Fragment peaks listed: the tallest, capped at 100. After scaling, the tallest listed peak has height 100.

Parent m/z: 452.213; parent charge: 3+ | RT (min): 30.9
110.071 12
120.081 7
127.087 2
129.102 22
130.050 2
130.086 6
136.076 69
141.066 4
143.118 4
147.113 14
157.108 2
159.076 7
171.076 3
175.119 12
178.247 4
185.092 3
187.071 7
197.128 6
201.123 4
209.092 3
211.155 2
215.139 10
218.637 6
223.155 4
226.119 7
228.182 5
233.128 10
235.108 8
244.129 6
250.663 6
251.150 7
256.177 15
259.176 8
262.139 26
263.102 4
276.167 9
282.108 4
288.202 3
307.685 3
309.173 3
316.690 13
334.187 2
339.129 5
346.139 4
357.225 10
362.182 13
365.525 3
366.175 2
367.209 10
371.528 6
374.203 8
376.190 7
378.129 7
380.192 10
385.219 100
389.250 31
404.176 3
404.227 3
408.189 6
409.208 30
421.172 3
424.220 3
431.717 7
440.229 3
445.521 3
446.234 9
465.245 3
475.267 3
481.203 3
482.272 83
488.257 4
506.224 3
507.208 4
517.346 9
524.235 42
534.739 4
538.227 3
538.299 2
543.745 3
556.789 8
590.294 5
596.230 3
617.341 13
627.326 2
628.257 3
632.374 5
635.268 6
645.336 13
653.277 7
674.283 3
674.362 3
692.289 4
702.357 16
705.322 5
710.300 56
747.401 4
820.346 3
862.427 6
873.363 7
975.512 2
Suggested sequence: RVEPYGEN[+0.9840]FN[+0.9840]K [99%]
PTMs: deamidation on N8 and deamidation on N10
Molecular formula: C60H87N15O21
Intensity explained: 64%
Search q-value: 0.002
Organism: Homo sapiens
Precursor neutral mass: 1353.617 Da
Order not shown by the fragments: R1-V2
What each peak is:
mz,ion
120.081,b2-NH3++
129.102,y1-H2O
130.086,y1-NH3
136.076,imm Y
147.113,y1
159.076,GE-CO internal
187.071,GE internal
228.182,a2
233.128,b4-NH3++
235.108,N[+0.9840]F-CO internal
244.129,y2-H2O
256.177,b2
262.139,y2
263.102,N[+0.9840]F internal
357.225,a3
367.209,b3-H2O
378.129,N[+0.9840]FN[+0.9840] internal
385.219,b3
409.208,y3
465.245,b4-NH3
482.272,b4
506.224,y4-H2O
507.208,y4-NH3
524.235,y4
617.341,a5
627.326,b5-H2O
635.268,y5-H2O
645.336,b5
653.277,y5
674.362,a6
692.289,y6-H2O
702.357,b6
710.300,y6
873.363,y7

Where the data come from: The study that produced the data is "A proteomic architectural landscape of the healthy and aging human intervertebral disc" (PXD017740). The sample was prepared from Homo sapiens. Spatial proteomics of human lumbar intervertebral discs from a young and an aged cadaver, sampling 11 locations (outer and inner annulus fibrosus, nucleus pulposus and transition zone) across three disc levels to build a reference proteome and describe age-related changes. Recorded for this sample: material: intervertebral disc; extract: 4M guanidine hydrochloride extract, tryptic peptides; fraction: high pH reversed-phase fraction 2. The sample was digested using trypsin. The spectra come from Orbitrap Fusion Lumos, and fragmentation was by HCD.